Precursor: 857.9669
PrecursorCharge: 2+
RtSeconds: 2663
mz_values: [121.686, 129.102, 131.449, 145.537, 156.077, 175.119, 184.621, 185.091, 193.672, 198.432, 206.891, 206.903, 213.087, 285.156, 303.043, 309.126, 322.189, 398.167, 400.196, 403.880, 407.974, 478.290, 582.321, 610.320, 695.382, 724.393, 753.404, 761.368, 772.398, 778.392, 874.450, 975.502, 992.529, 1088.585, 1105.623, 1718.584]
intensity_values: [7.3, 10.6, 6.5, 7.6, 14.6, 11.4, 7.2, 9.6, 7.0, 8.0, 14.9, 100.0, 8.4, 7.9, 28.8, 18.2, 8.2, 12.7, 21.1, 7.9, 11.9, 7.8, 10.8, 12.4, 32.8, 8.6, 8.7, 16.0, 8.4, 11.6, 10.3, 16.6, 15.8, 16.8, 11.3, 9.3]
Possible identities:
#1 LPDGQVITIGNERFR (99%)
Formula: C75H123N23O23; Monoisotopic mass: 1713.9162 Da; Precursor mass error: +1.8 ppm; Intensity explained: 40%; Cleavage: one end was not made by the enzyme
Annotated peaks:
m/z 175.119: y1
m/z 285.156: int(GQV)
m/z 322.189: y2
m/z 398.167: int(PDGQ)
m/z 400.196: int(NER)
m/z 478.290: y3
m/z 610.320: b6
m/z 695.382: y12^2
m/z 761.368: y6-NH3
m/z 778.392: y6
m/z 874.450: y7-NH3
m/z 975.502: y8-NH3
m/z 992.529: y8
m/z 1088.585: y9-NH3
m/z 1105.623: y9

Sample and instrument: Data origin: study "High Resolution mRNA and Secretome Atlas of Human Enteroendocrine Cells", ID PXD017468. Sample source (organism): Homo sapiens. Recorded for this sample: material: organoid conditioned medium; treatment: forskolin; dose: 10 µM; time: 24 h secretion after 5 days differentiation; extract: 10 kDa filtrate, endogenous peptides. Enzyme: trypsin. The instrument was Q Exactive HF, and the fragmentation method was HCD.